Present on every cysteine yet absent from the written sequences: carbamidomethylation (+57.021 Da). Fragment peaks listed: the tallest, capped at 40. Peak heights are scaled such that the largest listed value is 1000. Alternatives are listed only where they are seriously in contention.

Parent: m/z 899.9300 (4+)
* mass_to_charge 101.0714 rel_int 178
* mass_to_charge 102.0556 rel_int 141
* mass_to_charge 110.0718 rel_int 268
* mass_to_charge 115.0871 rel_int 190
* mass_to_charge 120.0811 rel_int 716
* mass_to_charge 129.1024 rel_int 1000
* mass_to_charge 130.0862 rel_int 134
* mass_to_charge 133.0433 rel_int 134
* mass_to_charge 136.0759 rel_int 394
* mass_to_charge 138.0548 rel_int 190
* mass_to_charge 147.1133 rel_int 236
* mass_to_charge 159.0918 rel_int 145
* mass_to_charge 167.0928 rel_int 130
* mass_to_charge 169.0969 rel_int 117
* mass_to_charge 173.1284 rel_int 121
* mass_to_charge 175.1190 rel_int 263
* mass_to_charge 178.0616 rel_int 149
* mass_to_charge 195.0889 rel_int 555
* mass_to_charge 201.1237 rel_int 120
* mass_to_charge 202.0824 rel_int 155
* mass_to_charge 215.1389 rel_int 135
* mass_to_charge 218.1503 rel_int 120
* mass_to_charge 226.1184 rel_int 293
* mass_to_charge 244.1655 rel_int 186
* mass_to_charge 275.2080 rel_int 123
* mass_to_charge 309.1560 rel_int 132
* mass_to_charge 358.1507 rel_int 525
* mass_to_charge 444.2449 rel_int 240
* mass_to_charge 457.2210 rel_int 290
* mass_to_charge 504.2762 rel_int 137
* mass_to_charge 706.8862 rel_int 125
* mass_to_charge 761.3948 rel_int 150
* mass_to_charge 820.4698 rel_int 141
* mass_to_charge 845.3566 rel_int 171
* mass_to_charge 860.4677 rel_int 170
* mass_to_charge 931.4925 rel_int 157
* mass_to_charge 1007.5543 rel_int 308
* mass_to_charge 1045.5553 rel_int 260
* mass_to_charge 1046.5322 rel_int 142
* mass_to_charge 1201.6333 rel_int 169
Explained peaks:
m/z 101.0714: immonium Q
m/z 102.0556: immonium E
m/z 110.0718: immonium H
m/z 120.0811: immonium F
m/z 129.1024: y(1)-H2O+
m/z 130.0862: y(1)-NH3+
m/z 133.0433: immonium C(cam)
m/z 136.0759: immonium Y
m/z 147.1133: y(1)+
m/z 167.0928: a(2)+
m/z 195.0889: b(2)+
m/z 226.1184: int PQ
m/z 275.2080: y(2)+
m/z 358.1507: b(3)+
m/z 457.2210: b(4)+
m/z 761.3948: y(6)+
m/z 845.3566: b(7)+
m/z 860.4677: y(7)+
m/z 931.4925: y(8)+
m/z 1045.5553: y(9)+
m/z 1201.6333: y(11)+
Call: GHYVLCDFGSATN(deam)KFQNPQTEGVNAVEDEIKK
Match probability: 0.25
Other candidates: GHYVLCDFGSATNKFQN(deam)PQTEGVNAVEDEIKK (prob. 0.20); GHYVLCDFGSATNKFQ(deam)NPQTEGVNAVEDEIKK (prob. 0.20); GHYVLCDFGSATNKFQNPQ(deam)TEGVNAVEDEIKK (prob. 0.15)
Localization is not certain.
From protein: AP2-associated protein kinase 1 (AAK1, Q2M2I8)
Location: 188-219
Measured neutral mass: 3595.691 Da

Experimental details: Derived from Homo sapiens. Experimental condition: material: peripheral blood mononuclear cells; treatment: untreated control; extract: cytoplasmic proteins; method: LC-MS/MS, Q Exactive. Proteins were cut into peptides with trypsin. Peptide fragmentation: HCD.